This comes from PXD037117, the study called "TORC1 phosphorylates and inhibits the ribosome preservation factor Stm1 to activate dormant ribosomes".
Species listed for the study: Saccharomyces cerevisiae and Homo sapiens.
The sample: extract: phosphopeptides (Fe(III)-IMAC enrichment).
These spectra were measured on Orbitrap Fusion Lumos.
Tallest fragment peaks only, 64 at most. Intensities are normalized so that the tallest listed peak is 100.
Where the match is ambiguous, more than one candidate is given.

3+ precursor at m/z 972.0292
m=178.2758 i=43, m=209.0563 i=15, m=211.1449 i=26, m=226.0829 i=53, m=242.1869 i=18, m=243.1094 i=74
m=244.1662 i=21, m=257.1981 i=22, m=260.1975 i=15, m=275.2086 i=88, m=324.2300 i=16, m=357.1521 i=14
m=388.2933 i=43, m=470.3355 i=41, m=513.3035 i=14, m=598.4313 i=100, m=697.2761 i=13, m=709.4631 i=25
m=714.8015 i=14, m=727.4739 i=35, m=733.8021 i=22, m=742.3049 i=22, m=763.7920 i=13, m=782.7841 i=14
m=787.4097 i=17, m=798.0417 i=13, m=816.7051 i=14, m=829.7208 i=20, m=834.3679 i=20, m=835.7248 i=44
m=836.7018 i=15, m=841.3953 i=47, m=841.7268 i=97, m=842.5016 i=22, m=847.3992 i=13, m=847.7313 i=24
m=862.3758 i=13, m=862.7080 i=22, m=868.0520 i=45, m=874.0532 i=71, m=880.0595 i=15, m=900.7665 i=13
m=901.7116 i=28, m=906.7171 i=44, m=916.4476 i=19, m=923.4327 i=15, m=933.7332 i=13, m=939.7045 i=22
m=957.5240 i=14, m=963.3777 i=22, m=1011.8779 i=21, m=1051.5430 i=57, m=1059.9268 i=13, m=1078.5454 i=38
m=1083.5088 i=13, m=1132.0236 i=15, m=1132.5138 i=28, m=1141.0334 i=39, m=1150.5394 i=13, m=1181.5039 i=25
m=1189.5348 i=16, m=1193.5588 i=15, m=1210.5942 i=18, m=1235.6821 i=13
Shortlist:
- NQNSSKKES(+79.97)ES(+79.97)EDS(+79.97)S(+79.97)DDEPLIKK (55%)
- NQNS(+79.97)SKKESES(+79.97)EDS(+79.97)S(+79.97)DDEPLIKK (5%)
- NQNS(+79.97)SKKES(+79.97)ESEDS(+79.97)S(+79.97)DDEPLIKK (5%)
- NQNSS(+79.97)KKESES(+79.97)EDS(+79.97)S(+79.97)DDEPLIKK (5%)
- something else (30%)
Fragment ions for the leading candidate: 226.0829 = b2-NH3, 243.1094 = b2, 257.1981 = y2-H2O, 275.2086 = y2, 324.2300 = internal PLI, 357.1521 = b3, 388.2933 = y3, 598.4313 = y5, 709.4631 = y6-H2O, 727.4739 = y6, 787.4097 = b7, 842.5016 = y7, 916.4476 = b8, 957.5240 = y8, 1193.5588 = y10-H3PO4